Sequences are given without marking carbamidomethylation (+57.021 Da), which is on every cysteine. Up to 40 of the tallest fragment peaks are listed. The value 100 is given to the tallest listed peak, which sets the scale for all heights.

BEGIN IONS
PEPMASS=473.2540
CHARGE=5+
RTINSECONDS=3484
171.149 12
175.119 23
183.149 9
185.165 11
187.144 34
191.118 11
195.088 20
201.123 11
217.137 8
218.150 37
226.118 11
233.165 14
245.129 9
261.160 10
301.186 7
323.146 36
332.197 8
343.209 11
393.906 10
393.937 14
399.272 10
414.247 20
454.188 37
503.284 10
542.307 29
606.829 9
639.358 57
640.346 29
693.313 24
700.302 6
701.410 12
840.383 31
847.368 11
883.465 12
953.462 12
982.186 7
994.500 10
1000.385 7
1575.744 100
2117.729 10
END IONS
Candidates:
1. GHQMPAAFLVVASGLDKHGLDAK (confidence 0.90)
Formula: C105H168N30O30S
Mass error: +3.1 ppm
Backbone bonds with an ion: 10 of 22
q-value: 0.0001
Precursor neutral mass: 2361.234 Da
Residues whose order the peaks leave open: G1-H2, P5-A7, V10-L15, D16-K17, G19-D21, A22-K23
Matched peaks: 195.088 b2, 201.123 y2-NH3, 218.150 y2, 323.146 b3, 454.188 b4, 503.284 y5, 640.346 y6, 693.313 b7, 840.383 b8, 883.465 y8, 953.462 b9
Looks chimeric with: ALFDMTVPQAPAR, 3+, precursor 472.92. Ions: 175.119 y1, 332.197 b3, 343.209 y3, 414.247 y4, 542.307 y5, 639.358 y6

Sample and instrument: Species sampled: Schistosoma mansoni. Recorded for this sample: material: esophageal fragment; time: adult, 45 days after mouse infection. Peptides were produced with trypsin as the protease.